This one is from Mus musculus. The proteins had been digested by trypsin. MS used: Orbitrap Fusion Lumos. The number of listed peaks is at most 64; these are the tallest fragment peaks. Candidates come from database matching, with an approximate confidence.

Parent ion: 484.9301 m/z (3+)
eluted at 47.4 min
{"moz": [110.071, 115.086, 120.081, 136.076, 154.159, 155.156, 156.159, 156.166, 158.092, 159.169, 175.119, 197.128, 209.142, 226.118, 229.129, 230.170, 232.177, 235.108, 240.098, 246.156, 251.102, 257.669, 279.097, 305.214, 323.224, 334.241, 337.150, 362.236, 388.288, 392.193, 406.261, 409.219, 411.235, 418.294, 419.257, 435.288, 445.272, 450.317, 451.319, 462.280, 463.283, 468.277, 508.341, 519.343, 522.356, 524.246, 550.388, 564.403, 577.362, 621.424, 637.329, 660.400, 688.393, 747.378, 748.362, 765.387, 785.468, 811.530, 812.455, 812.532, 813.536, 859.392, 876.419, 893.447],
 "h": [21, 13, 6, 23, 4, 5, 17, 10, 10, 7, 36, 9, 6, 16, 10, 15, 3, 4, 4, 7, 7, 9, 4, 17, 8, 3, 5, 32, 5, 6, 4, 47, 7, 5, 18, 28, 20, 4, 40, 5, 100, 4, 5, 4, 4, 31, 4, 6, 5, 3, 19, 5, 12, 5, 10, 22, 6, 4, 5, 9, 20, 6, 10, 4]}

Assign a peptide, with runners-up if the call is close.
[+304.2071]-GTPQQIDYAR
Estimated probability: 0.99

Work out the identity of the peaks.
Y immonium at 136.076, y1-NH3 at 158.092, y1 at 175.119, int(PQ) at 226.118, y2-NH3 at 229.129, int(YA) at 235.108, y2 at 246.156, int(DY-CO) at 251.102, int(DY) at 279.097, cleaved tag at 305.214, a1 at 334.241, b1 at 362.236, y3-NH3 at 392.193, y3 at 409.219, a2 at 435.288, b2-H2O at 445.272, b2 at 463.283, y4 at 524.246, y5 at 637.329, a4 at 660.400, b4 at 688.393, y6-H2O at 747.378, y6-NH3 at 748.362, y6 at 765.387, y7-NH3 at 876.419, y7 at 893.447

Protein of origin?
Far upstream element-binding protein 1 (Fubp1, Q91WJ8), residues 427 to 436.

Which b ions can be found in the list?
b1, b2 and b4.

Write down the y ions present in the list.
y1, y2, y3, y4, y5, y6 and y7.

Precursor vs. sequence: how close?
Theoretical m/z = 484.9304, thus error = -0.6 ppm.